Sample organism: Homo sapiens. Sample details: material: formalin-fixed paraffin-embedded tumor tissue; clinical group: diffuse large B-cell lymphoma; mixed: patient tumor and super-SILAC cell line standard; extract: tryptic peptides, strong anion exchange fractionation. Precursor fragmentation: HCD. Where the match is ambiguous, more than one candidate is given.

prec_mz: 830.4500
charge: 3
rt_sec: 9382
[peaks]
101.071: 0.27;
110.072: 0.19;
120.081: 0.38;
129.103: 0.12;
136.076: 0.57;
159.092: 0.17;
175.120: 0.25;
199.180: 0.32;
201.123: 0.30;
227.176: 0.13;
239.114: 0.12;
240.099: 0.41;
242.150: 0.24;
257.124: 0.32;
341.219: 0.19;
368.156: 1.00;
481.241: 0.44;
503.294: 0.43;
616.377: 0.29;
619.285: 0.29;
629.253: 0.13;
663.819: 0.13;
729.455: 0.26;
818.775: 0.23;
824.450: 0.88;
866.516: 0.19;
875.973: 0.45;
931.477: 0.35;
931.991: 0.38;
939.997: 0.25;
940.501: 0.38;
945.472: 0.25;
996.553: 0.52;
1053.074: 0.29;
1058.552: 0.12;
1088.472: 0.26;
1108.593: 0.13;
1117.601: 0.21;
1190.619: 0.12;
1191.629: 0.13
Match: QQQLLQMQQLQQQHLLSLQR - 0.99
Modifications: none
Elemental formula: C106H181N35O32S
Calculated monoisotopic mass: 2488.3333 Da
Backbone bonds with an ion: 10 of 19
Protein: Forkhead box protein P1 (FOXP1, Q9H334)
Location: 182-201
Taxon: Homo sapiens
Measured neutral mass: 2488.328 Da
Residues the ladder does not order: M7-Q13, S17-Q19
Fragment annotation: 101.071 -> a1, 110.072 -> imm(H), 175.120 -> y1, 199.180 -> internal-LL-CO, 201.123 -> internal-LS, 227.176 -> internal-LL, 239.114 -> b2-H2O, 240.099 -> b2-NH3, 242.150 -> internal-QL, 257.124 -> b2, 368.156 -> b3-NH3, 481.241 -> b4-NH3, 503.294 -> y4, 616.377 -> y5, 729.455 -> y6, 824.450 -> precursor-H2O³⁺, 866.516 -> y7, 875.973 -> y14²⁺, 931.477 -> y15-NH3²⁺, 939.997 -> y15²⁺, 940.501 -> y15²⁺ 13C, 996.553 -> y16²⁺, 1053.074 -> y17²⁺, 1108.593 -> y18-NH3²⁺